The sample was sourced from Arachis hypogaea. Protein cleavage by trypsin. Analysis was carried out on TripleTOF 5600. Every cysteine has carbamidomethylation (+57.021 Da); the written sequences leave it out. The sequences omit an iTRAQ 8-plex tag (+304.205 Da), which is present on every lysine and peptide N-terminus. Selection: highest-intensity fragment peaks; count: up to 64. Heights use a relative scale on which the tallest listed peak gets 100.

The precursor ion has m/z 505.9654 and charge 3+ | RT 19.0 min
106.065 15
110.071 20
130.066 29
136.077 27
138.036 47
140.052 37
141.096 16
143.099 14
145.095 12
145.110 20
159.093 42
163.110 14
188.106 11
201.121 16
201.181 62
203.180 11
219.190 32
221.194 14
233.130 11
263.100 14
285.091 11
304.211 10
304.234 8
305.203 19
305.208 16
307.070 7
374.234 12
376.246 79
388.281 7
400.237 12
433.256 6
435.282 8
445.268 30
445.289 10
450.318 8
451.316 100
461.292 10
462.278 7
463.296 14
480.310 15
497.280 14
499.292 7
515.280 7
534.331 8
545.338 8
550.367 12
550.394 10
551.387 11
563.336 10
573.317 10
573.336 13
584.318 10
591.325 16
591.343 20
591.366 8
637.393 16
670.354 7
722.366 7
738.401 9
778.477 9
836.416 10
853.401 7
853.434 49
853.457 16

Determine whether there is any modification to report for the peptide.
None to report.

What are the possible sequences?
ASQFDLVK (confidence 0.99)

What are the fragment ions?
y1: 451.316
y2: 550.394
y4: 778.477
b1: 376.246
b2: 463.296
b3: 591.343
b4: 738.401
b5: 853.434
b2-H2O: 445.268
b3-H2O: 573.336
b5-NH3: 836.416
a2: 435.282
a3: 563.336
tag ion: 305.208

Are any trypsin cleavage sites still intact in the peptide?
None.

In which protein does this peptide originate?
N-acyl-aliphatic-L-amino acid amidohydrolase (Ahy_A04g018980, A0A445DF26), residues 258 to 265; number of other genes with the same peptide: 1.

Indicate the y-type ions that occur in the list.
y1, y2 and y4.

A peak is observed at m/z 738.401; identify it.
m/z 738.401: b4, the first 4 residues (ASQF), charge 1+.